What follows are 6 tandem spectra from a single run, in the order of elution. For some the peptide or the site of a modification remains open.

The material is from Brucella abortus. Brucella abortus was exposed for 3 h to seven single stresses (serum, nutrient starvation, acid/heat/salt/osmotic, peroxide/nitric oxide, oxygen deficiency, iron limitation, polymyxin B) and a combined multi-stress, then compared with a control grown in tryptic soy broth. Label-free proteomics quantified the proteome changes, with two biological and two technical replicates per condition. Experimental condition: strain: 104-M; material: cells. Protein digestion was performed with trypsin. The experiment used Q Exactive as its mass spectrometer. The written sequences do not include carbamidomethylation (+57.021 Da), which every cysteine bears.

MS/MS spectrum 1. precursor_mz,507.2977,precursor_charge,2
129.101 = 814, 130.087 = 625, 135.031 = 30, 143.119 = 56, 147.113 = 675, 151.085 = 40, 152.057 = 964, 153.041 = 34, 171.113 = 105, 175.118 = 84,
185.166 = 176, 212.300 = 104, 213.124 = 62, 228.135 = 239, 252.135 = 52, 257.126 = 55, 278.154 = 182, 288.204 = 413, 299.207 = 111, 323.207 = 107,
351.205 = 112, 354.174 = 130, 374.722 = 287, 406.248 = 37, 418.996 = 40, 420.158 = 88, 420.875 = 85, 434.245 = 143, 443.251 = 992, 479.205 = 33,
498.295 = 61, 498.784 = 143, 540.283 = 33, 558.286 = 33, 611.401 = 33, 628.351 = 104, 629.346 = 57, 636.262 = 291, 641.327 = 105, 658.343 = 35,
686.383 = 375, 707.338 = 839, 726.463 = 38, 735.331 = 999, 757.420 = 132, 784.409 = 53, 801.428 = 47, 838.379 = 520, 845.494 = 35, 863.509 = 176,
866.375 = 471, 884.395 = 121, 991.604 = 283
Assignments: -
Sequences that fit: unidentified

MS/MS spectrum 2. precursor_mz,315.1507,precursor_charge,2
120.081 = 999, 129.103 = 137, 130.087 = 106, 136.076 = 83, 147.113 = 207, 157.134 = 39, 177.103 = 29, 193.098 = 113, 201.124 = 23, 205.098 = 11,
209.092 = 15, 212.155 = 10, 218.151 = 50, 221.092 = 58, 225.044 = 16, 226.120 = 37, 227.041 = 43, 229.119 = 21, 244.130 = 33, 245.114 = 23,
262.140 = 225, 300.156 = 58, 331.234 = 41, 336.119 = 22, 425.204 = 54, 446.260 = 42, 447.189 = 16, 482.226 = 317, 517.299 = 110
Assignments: -
Sequences that fit: unassigned

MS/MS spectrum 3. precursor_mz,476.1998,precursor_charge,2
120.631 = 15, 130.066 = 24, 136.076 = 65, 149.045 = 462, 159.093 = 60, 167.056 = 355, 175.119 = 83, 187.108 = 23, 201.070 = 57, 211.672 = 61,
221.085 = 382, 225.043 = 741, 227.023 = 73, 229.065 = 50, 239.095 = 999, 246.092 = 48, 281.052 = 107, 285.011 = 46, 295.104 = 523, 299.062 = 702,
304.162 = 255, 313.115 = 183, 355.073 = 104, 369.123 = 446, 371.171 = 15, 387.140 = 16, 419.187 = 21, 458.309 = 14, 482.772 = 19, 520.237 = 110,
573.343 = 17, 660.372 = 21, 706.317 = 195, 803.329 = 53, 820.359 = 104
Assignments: -
Sequences that fit: unknown

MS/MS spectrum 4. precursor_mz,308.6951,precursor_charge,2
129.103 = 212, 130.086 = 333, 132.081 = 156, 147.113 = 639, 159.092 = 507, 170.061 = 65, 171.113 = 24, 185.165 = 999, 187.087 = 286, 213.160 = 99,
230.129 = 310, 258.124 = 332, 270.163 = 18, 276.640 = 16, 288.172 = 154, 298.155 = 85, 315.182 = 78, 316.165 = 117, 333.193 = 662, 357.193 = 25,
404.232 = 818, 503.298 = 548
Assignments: -
Sequences that fit: no reliable match

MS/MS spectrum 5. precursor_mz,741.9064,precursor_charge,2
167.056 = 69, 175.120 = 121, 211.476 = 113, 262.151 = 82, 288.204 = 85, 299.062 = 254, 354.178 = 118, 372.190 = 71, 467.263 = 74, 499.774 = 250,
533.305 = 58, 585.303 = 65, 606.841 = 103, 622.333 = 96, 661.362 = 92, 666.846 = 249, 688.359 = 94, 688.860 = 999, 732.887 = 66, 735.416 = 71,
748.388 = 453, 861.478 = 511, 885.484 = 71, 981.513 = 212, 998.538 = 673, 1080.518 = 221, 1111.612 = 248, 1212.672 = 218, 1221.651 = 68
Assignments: -
Sequences that fit: no reliable match

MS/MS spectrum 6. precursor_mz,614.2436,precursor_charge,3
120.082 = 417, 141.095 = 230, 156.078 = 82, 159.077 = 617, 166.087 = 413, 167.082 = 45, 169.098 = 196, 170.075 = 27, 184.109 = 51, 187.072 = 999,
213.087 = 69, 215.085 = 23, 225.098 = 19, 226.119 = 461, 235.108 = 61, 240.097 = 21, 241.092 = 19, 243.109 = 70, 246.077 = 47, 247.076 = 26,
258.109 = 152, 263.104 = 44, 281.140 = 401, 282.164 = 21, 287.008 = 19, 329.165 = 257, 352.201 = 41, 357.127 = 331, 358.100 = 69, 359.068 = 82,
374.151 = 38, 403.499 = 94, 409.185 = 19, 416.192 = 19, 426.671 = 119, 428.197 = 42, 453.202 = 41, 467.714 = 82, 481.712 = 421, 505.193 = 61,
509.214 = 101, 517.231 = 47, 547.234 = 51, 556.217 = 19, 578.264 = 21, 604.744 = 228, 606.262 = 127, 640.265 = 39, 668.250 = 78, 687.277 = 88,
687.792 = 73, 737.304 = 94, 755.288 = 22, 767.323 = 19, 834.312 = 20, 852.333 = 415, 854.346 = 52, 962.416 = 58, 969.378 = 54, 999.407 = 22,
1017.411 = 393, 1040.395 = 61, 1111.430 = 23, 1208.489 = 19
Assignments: -
Sequences that fit: unidentified